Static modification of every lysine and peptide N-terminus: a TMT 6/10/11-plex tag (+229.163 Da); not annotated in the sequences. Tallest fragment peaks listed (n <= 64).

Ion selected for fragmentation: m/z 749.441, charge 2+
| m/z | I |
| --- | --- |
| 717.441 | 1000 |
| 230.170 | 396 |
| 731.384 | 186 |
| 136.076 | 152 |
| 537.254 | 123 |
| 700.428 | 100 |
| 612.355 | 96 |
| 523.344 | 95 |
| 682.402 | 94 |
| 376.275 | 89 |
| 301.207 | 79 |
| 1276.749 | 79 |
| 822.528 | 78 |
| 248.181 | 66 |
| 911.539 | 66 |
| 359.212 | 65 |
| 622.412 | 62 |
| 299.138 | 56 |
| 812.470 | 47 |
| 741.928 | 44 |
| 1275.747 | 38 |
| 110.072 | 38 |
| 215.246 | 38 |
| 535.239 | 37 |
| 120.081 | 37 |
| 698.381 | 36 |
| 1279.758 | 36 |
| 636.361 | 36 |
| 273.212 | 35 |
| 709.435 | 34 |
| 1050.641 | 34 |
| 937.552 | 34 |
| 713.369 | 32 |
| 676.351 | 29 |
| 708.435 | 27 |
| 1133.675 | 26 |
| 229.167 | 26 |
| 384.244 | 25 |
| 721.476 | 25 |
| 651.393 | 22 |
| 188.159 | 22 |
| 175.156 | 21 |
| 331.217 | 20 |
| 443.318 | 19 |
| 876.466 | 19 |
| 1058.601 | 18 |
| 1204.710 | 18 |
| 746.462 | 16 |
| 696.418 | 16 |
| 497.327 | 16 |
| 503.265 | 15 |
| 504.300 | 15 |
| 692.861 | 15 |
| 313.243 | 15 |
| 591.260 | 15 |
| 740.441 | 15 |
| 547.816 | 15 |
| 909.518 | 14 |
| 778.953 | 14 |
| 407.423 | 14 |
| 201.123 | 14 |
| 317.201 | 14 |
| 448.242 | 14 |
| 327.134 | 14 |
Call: AM[+15.9949]LDTVVFK
Estimated probability: 99%
Intensity explained: 58% | Bond coverage: 8 of 8 | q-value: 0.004 | Protein match: 26S proteasome non-ATPase regulatory subunit 14 (PSMD14, O00487) | Residues: 302-310 | Order taken from the database: none
Annotated peaks:
y1	376.275
y2	523.344
y3	622.412
y4	721.476
y5	822.528
y6	937.552
y7	1050.641
b1	301.207
b2	448.242
b4	676.351
b6	876.466
y8-64	1133.675
b2-64	384.244
b3-64	497.327
b4-64	612.355
b6-64	812.470
b7-64	911.539
b8-64	1058.601
a1	273.212
precursor-64^2	717.441
precursor-18^2	740.441
imm F	120.081
whole tag	230.170

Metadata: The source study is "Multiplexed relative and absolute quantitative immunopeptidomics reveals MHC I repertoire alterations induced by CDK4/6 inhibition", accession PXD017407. The sample analysed here came from Homo sapiens. MHC class I peptides immunoprecipitated with heavy-labelled hipMHC standards added, size-exclusion filtered, TMT 6-plex labelled, SP3 cleanup; C18 trap and analytical capillary column, Q Exactive HF-X. Sample conditions: strain: IPC-298; material: cultured cells; extract: MHC class I immunoprecipitated peptides. Digestion: trypsin. These are HCD spectra.